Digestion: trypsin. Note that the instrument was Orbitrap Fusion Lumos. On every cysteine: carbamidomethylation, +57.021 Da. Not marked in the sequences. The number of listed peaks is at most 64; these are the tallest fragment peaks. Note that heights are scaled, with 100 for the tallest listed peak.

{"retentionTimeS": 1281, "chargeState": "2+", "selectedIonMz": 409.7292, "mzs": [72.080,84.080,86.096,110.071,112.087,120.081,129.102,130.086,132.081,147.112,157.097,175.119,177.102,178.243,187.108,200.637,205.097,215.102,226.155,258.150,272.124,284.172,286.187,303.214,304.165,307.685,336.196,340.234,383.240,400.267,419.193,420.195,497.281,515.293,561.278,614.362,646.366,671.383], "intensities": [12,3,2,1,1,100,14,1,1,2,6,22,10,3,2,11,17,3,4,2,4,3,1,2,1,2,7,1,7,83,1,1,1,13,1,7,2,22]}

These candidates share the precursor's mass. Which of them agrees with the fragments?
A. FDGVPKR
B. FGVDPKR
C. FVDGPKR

Which one? B, FGVDPKR. Matched b and y ions by option: 6 for A, 12 for B and 6 for C.

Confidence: 99%
Explained peaks: 72.080 [imm. V], 84.080 [imm. K-NH3], 112.087 [imm. R-NH3], 120.081 [imm. F], 129.102 [int GV-CO], 157.097 [int GV], 175.119 [y1+], 177.102 [a2+], 187.108 [int VD-CO], 205.097 [b2+], 215.102 [int VD], 226.155 [int PK], 258.150 [y4++], 272.124 [int GVD], 286.187 [y2-NH3+], 303.214 [y2+], 304.165 [b3+], 307.685 [y5++], 336.196 [y6++], 383.240 [y3-NH3+], 400.267 [y3+], 419.193 [b4+], 497.281 [y4-H2O+], 515.293 [y4+], 614.362 [y5+], 671.383 [y6+]